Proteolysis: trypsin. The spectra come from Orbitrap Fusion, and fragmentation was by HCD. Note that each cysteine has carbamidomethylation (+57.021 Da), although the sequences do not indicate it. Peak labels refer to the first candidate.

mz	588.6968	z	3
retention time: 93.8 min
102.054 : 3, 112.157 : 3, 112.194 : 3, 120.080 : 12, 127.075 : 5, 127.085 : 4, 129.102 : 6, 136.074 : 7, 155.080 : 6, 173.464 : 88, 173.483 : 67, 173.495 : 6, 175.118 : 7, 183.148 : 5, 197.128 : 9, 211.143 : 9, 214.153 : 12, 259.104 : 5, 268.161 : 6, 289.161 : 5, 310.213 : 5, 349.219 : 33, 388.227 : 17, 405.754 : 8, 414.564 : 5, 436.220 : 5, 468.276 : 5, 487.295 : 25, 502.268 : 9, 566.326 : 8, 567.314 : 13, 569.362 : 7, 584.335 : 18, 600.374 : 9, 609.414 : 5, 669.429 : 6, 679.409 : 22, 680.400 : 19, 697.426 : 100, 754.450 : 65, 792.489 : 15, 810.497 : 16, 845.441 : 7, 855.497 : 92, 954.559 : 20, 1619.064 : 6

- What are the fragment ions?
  {"y1 +R": 175.118, "y2 +N": 289.161, "y3 +V": 388.227, "y4 +V": 487.295, "y5 +L": 600.374, "y6²⁺ +P": 349.219, "y7 +G": 754.450, "y8 +T": 855.497, "y9 +V": 954.559, "b6": 584.335, "b8 +LL": 810.497, "b6-H2O": 566.326, "b6-NH3": 567.314, "b7-H2O": 679.409, "b8-H2O": 792.489, "a2": 214.153, "int GP-CO": 127.085, "int GP": 155.080, "int PL-CO": 183.148, "int PL": 211.143, "int GPL": 268.161}

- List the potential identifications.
  QLATGLLLVTGPLVVNR (0.99)